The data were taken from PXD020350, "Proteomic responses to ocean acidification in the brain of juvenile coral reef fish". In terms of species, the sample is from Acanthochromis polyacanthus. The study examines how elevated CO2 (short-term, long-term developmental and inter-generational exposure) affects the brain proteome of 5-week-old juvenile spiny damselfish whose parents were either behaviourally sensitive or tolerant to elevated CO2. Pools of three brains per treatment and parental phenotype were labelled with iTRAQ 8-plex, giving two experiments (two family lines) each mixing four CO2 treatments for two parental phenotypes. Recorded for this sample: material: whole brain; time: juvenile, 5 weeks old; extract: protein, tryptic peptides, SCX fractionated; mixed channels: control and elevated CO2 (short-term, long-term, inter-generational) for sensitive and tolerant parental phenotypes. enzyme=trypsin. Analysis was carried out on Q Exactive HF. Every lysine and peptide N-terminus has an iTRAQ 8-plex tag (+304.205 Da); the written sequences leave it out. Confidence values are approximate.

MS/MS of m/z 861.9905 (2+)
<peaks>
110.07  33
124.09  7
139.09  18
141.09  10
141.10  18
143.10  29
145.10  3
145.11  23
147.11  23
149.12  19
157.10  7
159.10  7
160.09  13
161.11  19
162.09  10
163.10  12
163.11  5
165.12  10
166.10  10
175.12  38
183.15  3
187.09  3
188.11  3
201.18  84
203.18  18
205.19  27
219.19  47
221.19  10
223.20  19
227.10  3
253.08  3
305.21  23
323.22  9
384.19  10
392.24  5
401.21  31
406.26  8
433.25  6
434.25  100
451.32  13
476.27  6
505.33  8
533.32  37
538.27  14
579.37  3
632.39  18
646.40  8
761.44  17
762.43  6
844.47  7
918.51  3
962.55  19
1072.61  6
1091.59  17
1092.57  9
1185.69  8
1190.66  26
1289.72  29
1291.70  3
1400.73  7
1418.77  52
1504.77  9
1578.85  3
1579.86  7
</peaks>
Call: EVVETPLLHPER, probability 0.99
Mods: only the fixed ones | Molecular formula: C70[13C]7H127N20[15N]O23 | Theoretical neutral mass: 1721.9619 Da | Precursor error: +2.6 ppm | Intensity explained: 40% | Cleavages seen: 8 of 11 | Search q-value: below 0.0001
Peak labels:
<peaks>
110.07  33 "imm H"
124.09  7 "unknown"
139.09  18 "unknown"
141.09  10 "unknown"
141.10  18 "unknown"
143.10  29 "unknown"
145.10  3 "unknown"
145.11  23 "unknown"
147.11  23 "unknown"
149.12  19 "unknown"
157.10  7 "unknown"
159.10  7 "unknown"
160.09  13 "unknown"
161.11  19 "unknown"
162.09  10 "unknown"
163.10  12 "unknown"
163.11  5 "unknown"
165.12  10 "unknown"
166.10  10 "unknown"
175.12  38 "y1"
183.15  3 "unknown"
187.09  3 "unknown"
188.11  3 "unknown"
201.18  84 "unknown"
203.18  18 "unknown"
205.19  27 "unknown"
219.19  47 "unknown"
221.19  10 "unknown"
223.20  19 "unknown"
227.10  3 "unknown"
253.08  3 "unknown"
305.21  23 "unknown"
323.22  9 "unknown"
384.19  10 "y3-NH3"
392.24  5 "unknown"
401.21  31 "y3"
406.26  8 "a1"
433.25  6 "unknown"
434.25  100 "b1"
451.32  13 "unknown"
476.27  6 "unknown"
505.33  8 "a2"
533.32  37 "b2"
538.27  14 "y4"
579.37  3 "unknown"
632.39  18 "b3"
646.40  8 "unknown"
761.44  17 "b4"
762.43  6 "unknown"
844.47  7 "b5-H2O"
918.51  3 "unknown"
962.55  19 "y8"
1072.61  6 "b7"
1091.59  17 "y9"
1092.57  9 "unknown"
1185.69  8 "b8"
1190.66  26 "y10"
1289.72  29 "y11"
1291.70  3 "unknown"
1400.73  7 "unknown"
1418.77  52 "unknown"
1504.77  9 "unknown"
1578.85  3 "unknown"
1579.86  7 "unknown"
</peaks>